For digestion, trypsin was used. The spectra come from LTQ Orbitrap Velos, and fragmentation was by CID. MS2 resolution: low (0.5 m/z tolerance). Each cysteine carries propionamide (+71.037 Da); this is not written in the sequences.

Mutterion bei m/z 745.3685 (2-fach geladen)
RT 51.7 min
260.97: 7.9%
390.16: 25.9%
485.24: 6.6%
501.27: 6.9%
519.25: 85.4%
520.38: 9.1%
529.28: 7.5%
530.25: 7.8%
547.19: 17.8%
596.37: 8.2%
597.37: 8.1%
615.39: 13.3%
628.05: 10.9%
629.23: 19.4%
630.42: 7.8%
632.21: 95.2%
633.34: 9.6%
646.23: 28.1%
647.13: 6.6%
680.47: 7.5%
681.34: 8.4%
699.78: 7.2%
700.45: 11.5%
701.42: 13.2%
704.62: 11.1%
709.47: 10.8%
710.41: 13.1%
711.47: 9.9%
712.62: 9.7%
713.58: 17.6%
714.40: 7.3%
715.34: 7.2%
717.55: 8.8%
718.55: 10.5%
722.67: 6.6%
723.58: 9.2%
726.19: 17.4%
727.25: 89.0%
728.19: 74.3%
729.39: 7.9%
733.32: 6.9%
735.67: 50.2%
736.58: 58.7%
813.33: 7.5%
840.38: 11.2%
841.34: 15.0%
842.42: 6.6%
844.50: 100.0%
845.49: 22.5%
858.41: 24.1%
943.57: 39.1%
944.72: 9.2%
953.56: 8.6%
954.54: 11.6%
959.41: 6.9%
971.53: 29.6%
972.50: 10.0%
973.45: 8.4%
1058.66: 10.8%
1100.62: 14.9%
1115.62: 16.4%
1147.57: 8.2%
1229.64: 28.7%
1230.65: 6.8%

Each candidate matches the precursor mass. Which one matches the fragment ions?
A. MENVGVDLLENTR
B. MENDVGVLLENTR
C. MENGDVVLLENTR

MENGDVVLLENTR, choice C. Compare the matched b and y ions: 12 for A, 13 for B and 16 for C.

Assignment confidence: 0.99
Ion assignments: y3+ +NTR (390.16), y4+ +E (519.25), y5+ +L (632.21), y7+ +VL (844.50), y8+ +V (943.57), y9+ +D (1058.66), y10+ +G (1115.62), y11+ +N (1229.64), b2+ +ME (260.97), b5+ +NGD (547.19), b6+ +V (646.23), b8+ +VL (858.41), b9+ +L (971.53), b10+ +E (1100.62), y4-H2O+ (501.27), b5-H2O+ (529.28), b5-NH3+ (530.25), b6-NH3+ (629.23), b7-H2O+ (727.25), b8-H2O+ (840.38), b8-NH3+ (841.34), b9-H2O+ (953.56), b9-NH3+ (954.54), y11++ or y5-NH3+ (615.39), p-H2O++ (736.58), y4+ M+1 (520.38), b6-NH3+ M+1 (630.42), y5+ M+1 (633.34), b6+ M+1 (647.13), b8-NH3+ M+1 (842.42), y7+ M+1 (845.49), y8+ M+1 (944.72), b9+ M+1 (972.50), y11+ M+1 (1230.65)